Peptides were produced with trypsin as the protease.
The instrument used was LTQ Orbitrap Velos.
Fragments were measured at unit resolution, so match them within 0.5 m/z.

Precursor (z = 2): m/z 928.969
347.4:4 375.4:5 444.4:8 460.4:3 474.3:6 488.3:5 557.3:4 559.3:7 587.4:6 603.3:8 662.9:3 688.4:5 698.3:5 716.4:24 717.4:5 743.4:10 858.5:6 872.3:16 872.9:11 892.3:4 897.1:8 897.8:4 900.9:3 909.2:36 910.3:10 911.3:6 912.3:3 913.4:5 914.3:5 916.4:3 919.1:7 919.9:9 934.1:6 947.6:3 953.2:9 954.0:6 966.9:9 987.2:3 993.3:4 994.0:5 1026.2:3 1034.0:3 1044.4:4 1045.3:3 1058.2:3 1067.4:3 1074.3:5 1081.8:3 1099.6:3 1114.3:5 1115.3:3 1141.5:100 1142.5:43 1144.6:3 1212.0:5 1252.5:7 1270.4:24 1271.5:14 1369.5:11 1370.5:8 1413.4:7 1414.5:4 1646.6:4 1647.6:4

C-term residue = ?
That is arginine (R).

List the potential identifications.
LPGGYVEPGEDLADAVVR
Reliability: 0.99

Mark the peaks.
1141.5 [y11], 1142.5 [y11 13C], 716.4 [b7], 1270.4 [y12], 872.3 [y17(2+)], 1271.5 [y12 13C], 1369.5 [y13], 743.4 [y7], 919.9 [precursor-H2O(2+)], 1370.5 [y13 13C], 444.4 [y4], 1252.5 [y12-H2O], 587.4 [b6], 858.5 [y8], 688.4 [a7], 1114.3 [b11], 698.3 [b7-H2O], 488.3 [b5], 717.4 [b7 13C], 1115.3 [b11 13C]